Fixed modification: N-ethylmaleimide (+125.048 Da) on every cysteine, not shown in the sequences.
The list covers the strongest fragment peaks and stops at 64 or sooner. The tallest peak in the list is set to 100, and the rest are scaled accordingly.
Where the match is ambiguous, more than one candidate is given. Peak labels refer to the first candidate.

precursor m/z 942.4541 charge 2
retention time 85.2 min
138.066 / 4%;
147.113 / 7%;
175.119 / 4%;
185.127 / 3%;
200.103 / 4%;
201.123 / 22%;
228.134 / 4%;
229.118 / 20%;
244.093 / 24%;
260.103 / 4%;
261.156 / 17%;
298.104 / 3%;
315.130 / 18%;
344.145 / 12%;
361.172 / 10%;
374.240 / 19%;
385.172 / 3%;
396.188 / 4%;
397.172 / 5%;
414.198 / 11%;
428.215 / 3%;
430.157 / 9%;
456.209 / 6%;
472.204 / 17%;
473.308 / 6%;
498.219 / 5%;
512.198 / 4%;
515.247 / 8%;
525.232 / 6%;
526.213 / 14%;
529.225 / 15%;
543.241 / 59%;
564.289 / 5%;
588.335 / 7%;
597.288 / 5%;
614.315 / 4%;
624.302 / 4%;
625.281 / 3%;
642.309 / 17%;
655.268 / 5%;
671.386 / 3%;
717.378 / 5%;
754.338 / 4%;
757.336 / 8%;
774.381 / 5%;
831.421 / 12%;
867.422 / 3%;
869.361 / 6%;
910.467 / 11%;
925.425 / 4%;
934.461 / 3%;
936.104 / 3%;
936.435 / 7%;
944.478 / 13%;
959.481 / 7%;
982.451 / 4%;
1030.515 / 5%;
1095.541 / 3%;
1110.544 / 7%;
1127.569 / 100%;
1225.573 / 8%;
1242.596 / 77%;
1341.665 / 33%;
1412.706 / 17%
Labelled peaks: {"y1 +K": 147.113, "y2 +N": 261.156, "y3 +L": 374.240, "y4 +V": 473.308, "y5 +D": 588.335, "y6 +E": 717.378, "y7 +N": 831.421, "y8 +Q": 959.481, "y9 +A": 1030.515, "y10 +P": 1127.569, "y10 2+": 564.289, "y11 +D": 1242.596, "y12 +V": 1341.665, "y13 +A": 1412.706, "b2 +DI": 229.118, "b3 +D": 344.145, "b4 +Q": 472.204, "b5 +A": 543.241, "b6 +V": 642.309, "b7 +D": 757.336, "b9 +PA": 925.425, "y10-NH3": 1110.544, "y11-NH3": 1225.573, "b5-H2O": 525.232, "b5-NH3": 526.213, "b6-H2O": 624.302, "b6-NH3": 625.281, "a2": 201.123, "a5": 515.247, "a6": 614.315, "internal-QA": 200.103, "internal-LN": 228.134, "internal-DQ": 244.093, "internal-DQA": 315.130, "internal-DQAV": 414.198, "internal-IDQA": 428.215, "internal-PAQNED": 655.268}
Proposed sequence: DIDQAVDPAQNEDVLNK, probability 99%
PTMs: none
Molecular formula: C78H126N22O32
Matched intensity: 80%
Neutral mass: 1882.894 Da

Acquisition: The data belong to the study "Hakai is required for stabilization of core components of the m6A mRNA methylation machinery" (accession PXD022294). The sample was sourced from Drosophila melanogaster. The sample: strain: S2R+; material: cells; silac mix: Hakai knockdown (heavy) vs lacZ control knockdown (light), forward. Protease for the digest: trypsin. Peptides were fragmented with HCD and the spectra were recorded on Q Exactive Plus.